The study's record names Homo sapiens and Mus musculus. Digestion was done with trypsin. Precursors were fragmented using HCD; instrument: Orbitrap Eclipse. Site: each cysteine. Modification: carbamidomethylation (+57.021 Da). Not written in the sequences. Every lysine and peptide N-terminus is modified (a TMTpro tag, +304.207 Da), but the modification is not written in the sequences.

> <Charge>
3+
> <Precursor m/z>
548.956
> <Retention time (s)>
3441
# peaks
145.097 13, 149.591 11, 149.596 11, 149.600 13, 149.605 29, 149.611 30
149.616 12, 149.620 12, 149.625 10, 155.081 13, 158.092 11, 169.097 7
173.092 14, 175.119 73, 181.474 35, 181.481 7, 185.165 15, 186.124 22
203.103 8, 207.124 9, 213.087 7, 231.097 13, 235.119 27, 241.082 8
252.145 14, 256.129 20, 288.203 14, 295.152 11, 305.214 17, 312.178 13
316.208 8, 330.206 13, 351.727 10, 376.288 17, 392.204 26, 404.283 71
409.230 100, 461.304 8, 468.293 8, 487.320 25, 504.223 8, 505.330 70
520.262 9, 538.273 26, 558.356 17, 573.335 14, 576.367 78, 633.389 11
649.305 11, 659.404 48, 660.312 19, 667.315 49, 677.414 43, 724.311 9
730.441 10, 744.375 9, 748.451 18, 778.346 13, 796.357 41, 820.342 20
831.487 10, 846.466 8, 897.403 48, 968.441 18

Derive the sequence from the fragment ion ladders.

At charge 3+, a precursor m/z of 548.956 gives a neutral mass of 1643.846 Da.

The y series is read from the C-terminus and starts from water plus a proton (19.018):
y1 175.119: +156.101 = R
y2 312.178: +137.059 = H
y3 409.230: +97.052 = P
y4 538.273: +129.043 = E
y5 667.315: +129.042 = E
y6 796.357: +129.042 = E
y7 897.403: +101.046 = T
y8 968.441: +71.038 = A
MH+ minus the last y ion: 676.41 = a gap, left open

b ladder, read from the N-terminal end, beginning with a proton (1.007):
b1 404.283: +403.276 = V with the terminal +304.21
b2 505.330: +101.047 = T
b3 576.367: +71.037 = A
b4 677.414: +101.047 = T
b5 748.451: +71.037 = A

So the match is VTATATEEEPHR, and its mass works out to 1643.844 Da.

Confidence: 0.99
Explained peaks: 175.119 [y1] | 312.178 [y2] | 409.230 [y3] | 538.273 [y4] | 667.315 [y5] | 796.357 [y6] | 897.403 [y7] | 968.441 [y8] | 404.283 [b1] | 505.330 [b2] | 576.367 [b3] | 677.414 [b4] | 748.451 [b5] | 158.092 [y1-NH3] | 295.152 [y2-NH3] | 392.204 [y3-NH3] | 520.262 [y4-H2O] | 649.305 [y5-H2O] | 778.346 [y6-H2O] | 487.320 [b2-H2O] | 558.356 [b3-H2O] | 659.404 [b4-H2O] | 730.441 [b5-H2O] | 831.487 [b6-H2O] | 376.288 [a1] | 145.097 [int. TA-CO] | 155.081 [int. TA-H2O] | 173.092 [int. TA] | 203.103 [int. TE-CO] | 207.124 [int. PH-CO] | 213.087 [int. TE-H2O] | 231.097 [int. TE] | 235.119 [int. PH] | 305.214 [whole tag]